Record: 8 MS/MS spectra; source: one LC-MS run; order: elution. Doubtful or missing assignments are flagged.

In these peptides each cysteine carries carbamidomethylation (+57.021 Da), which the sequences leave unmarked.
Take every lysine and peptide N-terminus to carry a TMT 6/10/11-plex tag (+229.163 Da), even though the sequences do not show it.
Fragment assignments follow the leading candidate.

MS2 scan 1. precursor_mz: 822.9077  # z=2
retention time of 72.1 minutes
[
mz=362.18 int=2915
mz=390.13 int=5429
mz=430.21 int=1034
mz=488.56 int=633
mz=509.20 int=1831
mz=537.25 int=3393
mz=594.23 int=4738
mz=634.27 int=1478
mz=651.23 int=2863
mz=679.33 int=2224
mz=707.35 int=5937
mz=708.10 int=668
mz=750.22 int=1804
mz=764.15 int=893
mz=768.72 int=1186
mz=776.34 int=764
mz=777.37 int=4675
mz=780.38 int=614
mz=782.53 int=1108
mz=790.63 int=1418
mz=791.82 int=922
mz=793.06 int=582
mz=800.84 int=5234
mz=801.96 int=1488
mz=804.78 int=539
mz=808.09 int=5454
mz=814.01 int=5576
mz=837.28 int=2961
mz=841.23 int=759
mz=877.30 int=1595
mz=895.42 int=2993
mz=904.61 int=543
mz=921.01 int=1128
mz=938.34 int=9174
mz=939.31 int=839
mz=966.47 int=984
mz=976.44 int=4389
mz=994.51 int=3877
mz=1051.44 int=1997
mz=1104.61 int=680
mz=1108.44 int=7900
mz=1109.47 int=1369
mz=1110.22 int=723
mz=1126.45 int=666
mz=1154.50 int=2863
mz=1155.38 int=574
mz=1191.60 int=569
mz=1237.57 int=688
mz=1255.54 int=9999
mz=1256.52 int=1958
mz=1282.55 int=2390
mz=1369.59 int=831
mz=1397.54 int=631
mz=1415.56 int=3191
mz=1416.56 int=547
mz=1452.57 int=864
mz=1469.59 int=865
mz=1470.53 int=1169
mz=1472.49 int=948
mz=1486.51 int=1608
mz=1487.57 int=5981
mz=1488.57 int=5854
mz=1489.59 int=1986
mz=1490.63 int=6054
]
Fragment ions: y5+ (651.23), y6+ +V (750.22), y7+ +S (837.28), y8+ +T (938.34), y9+ +I (1051.44), y10+ +G (1108.44), y11+ +F (1255.54), b1+ +C (390.13), b2+ +F (537.25), b3+ +G (594.23), b4+ +I (707.35), b6+ +TS (895.42), b7+ +V (994.51), b8+ +C (1154.50), b9+ +Q (1282.55), b10+ +S (1369.59), b11+ +T (1470.53), y5-NH3+ (634.27), y11-H2O+ (1237.57), b6-H2O+ (877.30), b7-H2O+ (976.44), b11-H2O+ (1452.57), a1+ (362.18), a2+ (509.20), a4+ (679.33), a5+ (780.38), a7+ (966.47), a8+ (1126.45), p-H2O++ (814.01), y8+ iso1 (939.31), y10+ iso1 (1109.47), b8+ iso1 (1155.38), y11+ iso1 (1256.52)
Proposed sequence: CFGITSVCQSTR (confidence 99%)
From protein: Basement membrane-specific heparan sulfate proteoglycan core protein (HSPG2, P98160)
Residues: 523-534
Taxon: Homo sapiens
Order not fixed by the main ion series: none

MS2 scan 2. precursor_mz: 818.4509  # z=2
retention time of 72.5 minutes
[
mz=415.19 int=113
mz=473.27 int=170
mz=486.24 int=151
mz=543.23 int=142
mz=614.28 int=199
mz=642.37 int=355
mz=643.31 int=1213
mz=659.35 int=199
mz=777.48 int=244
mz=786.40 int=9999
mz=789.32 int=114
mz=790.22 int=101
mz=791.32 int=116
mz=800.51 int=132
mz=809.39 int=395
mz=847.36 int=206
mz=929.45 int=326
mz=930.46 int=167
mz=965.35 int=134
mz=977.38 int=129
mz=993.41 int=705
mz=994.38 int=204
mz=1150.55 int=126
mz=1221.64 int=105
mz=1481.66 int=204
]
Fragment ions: y2+ +PK (473.27), y4+ +P(ox)G (643.31), y6+ +GF (847.36), b2+ +GQ (415.19), b3+ +A (486.24), b4+ +G (543.23), b5+ +V (642.37), b6+ +M(ox) (789.32), b8+ +GF (993.41), p-H2O++ (809.39)
Proposed sequence: GQAGVM(ox)GFP(ox)GPK (confidence 75%) / something else (confidence 25%)

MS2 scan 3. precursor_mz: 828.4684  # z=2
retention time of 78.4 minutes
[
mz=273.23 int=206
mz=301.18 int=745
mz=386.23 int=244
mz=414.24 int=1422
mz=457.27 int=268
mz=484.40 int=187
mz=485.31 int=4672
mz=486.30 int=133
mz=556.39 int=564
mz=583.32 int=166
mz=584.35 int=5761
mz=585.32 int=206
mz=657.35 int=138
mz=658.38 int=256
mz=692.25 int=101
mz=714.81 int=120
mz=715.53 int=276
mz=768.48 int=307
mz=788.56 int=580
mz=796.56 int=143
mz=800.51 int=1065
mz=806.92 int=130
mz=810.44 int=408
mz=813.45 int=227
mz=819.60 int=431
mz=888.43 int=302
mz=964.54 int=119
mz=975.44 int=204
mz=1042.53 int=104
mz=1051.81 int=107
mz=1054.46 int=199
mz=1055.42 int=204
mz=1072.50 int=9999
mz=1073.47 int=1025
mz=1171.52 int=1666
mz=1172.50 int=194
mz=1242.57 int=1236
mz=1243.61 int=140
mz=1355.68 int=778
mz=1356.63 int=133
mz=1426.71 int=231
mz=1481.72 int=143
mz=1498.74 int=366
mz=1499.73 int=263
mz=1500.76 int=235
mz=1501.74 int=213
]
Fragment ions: y9+ (888.43), y10+ +S (975.44), y11+ +P (1072.50), y12+ +V (1171.52), y13+ +A (1242.57), y14+ +L (1355.68), b1+ +A (301.18), b2+ +L (414.24), b3+ +A (485.31), b4+ +V (584.35), b6+ +PS (768.48), b8+ +PV (964.54), y11-H2O+ (1054.46), y11-NH3+ (1055.42), a1+ (273.23), a3+ (457.27), a4+ (556.39), p-H2O++ (819.60), b3+ iso1 (486.30), b4+ iso1 (585.32), y11+ iso1 (1073.47), y12+ iso1 (1172.50), y13+ iso1 (1243.61), y14+ iso1 (1356.63)
Proposed sequence: ALAVPSPVSNSASAR (confidence 99%)
From protein: Laminin subunit beta-2 (LAMB2, P55268)
Residues: 1351-1365
Taxon: Homo sapiens
Order not fixed by the main ion series: P7-V8, S9-R15

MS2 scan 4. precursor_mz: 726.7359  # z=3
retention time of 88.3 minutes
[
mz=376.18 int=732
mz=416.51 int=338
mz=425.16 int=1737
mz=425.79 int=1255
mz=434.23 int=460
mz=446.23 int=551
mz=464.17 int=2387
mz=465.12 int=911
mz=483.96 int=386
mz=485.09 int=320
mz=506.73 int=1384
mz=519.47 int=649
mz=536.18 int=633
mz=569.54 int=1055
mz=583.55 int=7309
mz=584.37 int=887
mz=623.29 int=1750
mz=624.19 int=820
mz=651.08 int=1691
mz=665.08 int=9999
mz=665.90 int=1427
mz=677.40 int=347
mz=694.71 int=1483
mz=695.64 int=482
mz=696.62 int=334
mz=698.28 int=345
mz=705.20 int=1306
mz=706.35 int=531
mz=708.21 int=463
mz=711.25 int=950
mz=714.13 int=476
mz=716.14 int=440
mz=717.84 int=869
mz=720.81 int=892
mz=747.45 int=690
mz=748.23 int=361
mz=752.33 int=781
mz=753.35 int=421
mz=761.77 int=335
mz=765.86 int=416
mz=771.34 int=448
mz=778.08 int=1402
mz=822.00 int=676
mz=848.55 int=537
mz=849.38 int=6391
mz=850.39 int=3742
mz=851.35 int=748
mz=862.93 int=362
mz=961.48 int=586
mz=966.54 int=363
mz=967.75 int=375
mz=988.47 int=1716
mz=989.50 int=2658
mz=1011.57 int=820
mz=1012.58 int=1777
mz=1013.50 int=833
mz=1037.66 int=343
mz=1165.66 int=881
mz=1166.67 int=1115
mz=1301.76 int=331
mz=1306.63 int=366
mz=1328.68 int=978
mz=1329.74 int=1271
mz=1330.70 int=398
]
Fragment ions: y1+ +K (376.18), y2+ +C (536.18), y3+ +S (623.29), y4+ +E (752.33), y5+ +P (849.38), y6+ +Y (1012.58), y6++ (506.73), b5++ (434.23), b6+ +V (966.54), b6++ (483.96), b7+ +A (1037.66), b7++ (519.47), b8+ +Q (1165.66), b8++ (583.55), b9+ +Y (1328.68), b9++ (665.08), b11++ +PE (778.08), y10++ or b10-NH3++ (705.20), y3+ iso1 (624.19), y4+ iso1 (753.35), y5+ iso1 (850.39), y6+ iso1 (1013.50)
Proposed sequence: VRPWVVAQYPESCK selected as M+1 (confidence 95%)
From protein: Zinc finger and SCAN domain-containing protein 18 (ZSCAN18, Q8TBC5)
Residues: 105-118
Taxon: Homo sapiens
Order not fixed by the main ion series: V1-V5

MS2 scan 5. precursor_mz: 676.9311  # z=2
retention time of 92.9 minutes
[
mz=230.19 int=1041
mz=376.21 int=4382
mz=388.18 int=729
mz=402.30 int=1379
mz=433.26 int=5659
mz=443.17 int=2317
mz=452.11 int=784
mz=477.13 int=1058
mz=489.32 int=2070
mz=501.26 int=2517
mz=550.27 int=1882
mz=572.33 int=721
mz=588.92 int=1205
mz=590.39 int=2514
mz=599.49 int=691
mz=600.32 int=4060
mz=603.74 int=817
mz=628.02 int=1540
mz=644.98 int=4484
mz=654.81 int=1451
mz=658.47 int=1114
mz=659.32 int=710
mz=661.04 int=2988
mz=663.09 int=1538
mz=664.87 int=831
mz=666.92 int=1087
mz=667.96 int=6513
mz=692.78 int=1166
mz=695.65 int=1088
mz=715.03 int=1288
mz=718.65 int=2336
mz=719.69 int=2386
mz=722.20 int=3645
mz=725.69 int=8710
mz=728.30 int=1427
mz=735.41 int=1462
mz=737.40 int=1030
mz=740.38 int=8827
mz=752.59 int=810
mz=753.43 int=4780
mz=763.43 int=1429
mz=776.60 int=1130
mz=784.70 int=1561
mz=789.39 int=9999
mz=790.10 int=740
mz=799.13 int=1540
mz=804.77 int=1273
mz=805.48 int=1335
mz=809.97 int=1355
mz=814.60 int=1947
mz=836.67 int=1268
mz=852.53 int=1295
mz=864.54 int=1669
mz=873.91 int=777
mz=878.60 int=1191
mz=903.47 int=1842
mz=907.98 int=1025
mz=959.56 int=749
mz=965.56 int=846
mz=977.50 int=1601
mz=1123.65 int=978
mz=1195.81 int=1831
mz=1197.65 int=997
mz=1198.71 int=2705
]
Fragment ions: y1+ +K (376.21), y2+ +I (489.32), y3+ +T (590.39), y4+ +Y (753.43), y5+ +V (852.53), y6+ +L (965.56), b2+ +GT (388.18), b3+ +L (501.26), b4+ +V (600.32), b5+ +Y (763.43), b6+ +T (864.54), b7+ +I (977.50), b7-H2O+ (959.56), y4-H2O+ or a5+ (735.41), p-H2O++ (667.96)
Proposed sequence: GTLVYTIK (confidence 99%)
From protein: Metalloproteinase inhibitor 3 (TIMP3, P35625)
Residues: 58-65
Taxon: Homo sapiens
Order not fixed by the main ion series: G1-T2

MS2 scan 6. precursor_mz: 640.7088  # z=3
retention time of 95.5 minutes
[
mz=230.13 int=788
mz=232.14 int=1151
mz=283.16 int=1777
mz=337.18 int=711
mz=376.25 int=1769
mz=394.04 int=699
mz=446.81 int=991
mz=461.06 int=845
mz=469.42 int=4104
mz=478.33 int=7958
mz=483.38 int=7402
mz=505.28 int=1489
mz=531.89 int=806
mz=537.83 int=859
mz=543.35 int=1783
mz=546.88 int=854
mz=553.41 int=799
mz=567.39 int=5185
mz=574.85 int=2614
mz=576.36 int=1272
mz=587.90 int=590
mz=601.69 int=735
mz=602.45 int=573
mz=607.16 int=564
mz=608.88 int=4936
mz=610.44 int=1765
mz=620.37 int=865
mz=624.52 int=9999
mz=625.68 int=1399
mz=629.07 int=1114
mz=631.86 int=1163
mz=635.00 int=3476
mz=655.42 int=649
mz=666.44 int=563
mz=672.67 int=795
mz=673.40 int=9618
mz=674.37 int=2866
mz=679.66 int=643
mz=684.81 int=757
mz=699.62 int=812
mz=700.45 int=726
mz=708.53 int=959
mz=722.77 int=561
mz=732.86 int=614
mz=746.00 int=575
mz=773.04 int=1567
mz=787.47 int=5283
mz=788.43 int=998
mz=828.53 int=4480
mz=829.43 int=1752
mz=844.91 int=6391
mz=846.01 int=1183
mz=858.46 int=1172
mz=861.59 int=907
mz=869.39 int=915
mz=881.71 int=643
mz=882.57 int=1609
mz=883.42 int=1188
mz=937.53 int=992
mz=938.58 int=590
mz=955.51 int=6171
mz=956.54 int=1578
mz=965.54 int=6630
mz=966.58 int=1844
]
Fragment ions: y1+ +K (376.25), y2+ +E (505.28), y3+ +A (576.36), y4+ +P (673.40), y4++ (337.18), y5+ +N (787.47), y6+ +A (858.46), y7+ +P (955.51), y7++ (478.33), y8++ +H (546.88), y11++ +IVW (746.00), b3+ +SLI (543.35), b5+ +VW (828.53), b6+ +H (965.54), b6++ (483.38), b7++ +P (531.89), b8++ +A (567.39), b9++ +N (624.52), b11++ +PA (708.53), b12++ +E (773.04), y4-H2O+ (655.42), y8-H2O++ (537.83), b11-H2O++ (699.62), y7-H2O+ or a6+ (937.53), p-H2O+++ (635.00), y4+ iso1 (674.37), y5+ iso1 (788.43), b5+ iso1 (829.43), y7+ iso1 (956.54), b6+ iso1 (966.58)
Proposed sequence: SLIVWHPANPAEK (confidence 99%)
From protein: Microtubule-associated protein 1B (MAP1B, P46821)
Residues: 471-483
Taxon: Homo sapiens
Order not fixed by the main ion series: S1-L2, V4-W5

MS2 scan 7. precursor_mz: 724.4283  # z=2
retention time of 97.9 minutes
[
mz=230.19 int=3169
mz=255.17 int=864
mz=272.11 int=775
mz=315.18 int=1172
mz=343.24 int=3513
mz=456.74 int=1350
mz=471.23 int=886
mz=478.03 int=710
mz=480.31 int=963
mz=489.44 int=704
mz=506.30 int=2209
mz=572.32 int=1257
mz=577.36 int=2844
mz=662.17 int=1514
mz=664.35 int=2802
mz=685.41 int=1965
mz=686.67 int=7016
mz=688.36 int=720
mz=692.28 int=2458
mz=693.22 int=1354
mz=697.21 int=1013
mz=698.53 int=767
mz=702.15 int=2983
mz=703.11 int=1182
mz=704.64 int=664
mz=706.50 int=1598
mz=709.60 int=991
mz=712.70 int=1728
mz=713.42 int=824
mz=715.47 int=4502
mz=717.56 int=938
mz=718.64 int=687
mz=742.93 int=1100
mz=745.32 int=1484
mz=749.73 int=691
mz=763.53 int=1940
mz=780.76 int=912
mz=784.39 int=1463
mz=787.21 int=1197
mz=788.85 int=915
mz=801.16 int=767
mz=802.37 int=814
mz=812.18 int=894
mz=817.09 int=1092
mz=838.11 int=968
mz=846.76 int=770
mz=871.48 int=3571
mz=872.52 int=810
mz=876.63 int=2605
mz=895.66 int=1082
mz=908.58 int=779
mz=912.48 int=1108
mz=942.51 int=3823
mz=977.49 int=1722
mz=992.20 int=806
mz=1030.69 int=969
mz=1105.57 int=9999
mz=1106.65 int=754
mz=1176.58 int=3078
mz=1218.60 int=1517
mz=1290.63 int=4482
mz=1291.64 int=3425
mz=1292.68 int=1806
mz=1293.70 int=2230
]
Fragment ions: y2+ +PR (272.11), y4+ +AQ (471.23), y5+ +T (572.32), y6+ +L (685.41), y7+ +V (784.39), y8+ +S (871.48), y9+ +A (942.51), y10+ +Y (1105.57), b1+ +L (343.24), b2+ +Y (506.30), b3+ +A (577.36), b4+ +S (664.35), b5+ +V (763.53), b6+ +L (876.63), b7+ +T (977.49), b9+ +AQ (1176.58), y2-NH3+ (255.17), b8-H2O+ (1030.69), a1+ (315.18), p-H2O++ (715.47), y8+ iso1 (872.52), y10+ iso1 (1106.65)
Proposed sequence: LYASVLTAQPR (confidence 99%)
From protein: Elongation factor 2 (EEF2, P13639)
Residues: 729-739
Taxon: Homo sapiens
Order not fixed by the main ion series: A8-Q9, P10-R11

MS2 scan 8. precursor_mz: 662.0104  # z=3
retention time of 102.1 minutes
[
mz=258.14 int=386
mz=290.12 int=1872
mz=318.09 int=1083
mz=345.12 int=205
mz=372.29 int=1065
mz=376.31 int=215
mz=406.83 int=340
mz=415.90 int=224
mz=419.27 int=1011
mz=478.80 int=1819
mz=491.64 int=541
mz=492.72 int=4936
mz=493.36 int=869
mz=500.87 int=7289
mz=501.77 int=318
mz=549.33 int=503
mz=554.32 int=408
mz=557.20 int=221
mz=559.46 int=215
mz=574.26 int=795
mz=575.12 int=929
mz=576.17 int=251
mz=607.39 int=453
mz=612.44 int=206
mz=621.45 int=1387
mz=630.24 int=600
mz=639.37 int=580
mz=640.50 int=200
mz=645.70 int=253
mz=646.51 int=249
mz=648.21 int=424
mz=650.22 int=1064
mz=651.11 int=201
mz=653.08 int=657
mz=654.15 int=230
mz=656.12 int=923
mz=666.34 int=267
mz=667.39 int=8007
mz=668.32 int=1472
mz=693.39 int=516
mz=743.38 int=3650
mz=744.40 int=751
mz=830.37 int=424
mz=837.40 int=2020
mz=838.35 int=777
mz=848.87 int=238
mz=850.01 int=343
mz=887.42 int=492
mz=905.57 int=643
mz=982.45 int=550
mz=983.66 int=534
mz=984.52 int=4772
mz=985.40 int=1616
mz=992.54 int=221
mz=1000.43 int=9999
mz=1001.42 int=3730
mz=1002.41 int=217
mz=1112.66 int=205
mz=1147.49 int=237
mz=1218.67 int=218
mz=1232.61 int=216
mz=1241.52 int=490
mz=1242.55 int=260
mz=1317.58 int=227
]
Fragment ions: y3+ +GIR (345.12), y6+ +GPM (630.24), y7+ +P(ox) (743.38), y7++ (372.29), y8+ +S (830.37), y8++ (415.90), y9+ +G (887.42), y10+ +P(ox) (1000.43), y10++ (500.87), y11+ +F (1147.49), y11++ (574.26), y13+ +P(ox)G (1317.58), b4+ (554.32), b5+ +L (667.39), b7+ +P(ox)G (837.40), b7++ (419.27), b8+ +F (984.52), b8++ (492.72), b9++ +P(ox) (549.33), b11+ +GS (1241.52), b11++ (621.45), b16++ (848.87), b17++ +I (905.57), y10-H2O+ (982.45), y13-H2O++ (650.22), a5+ (639.37), p-H2O+++ (656.12), b5+ iso1 (668.32), b7+ iso1 (838.35), b8+ iso1 (985.40), y10+ iso1 (1001.42), b11+ iso1 (1242.55)
Proposed sequence: GPP(ox)GLP(ox)GFP(ox)GSP(ox)GPMGIR (confidence 70%) / something else (confidence 30%)

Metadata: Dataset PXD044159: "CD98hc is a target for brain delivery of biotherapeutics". This sample is of Homo sapiens origin. Cleaved with trypsin. Instrument: Orbitrap Fusion (fragmentation by CID). Fragment tolerance: 0.5 m/z.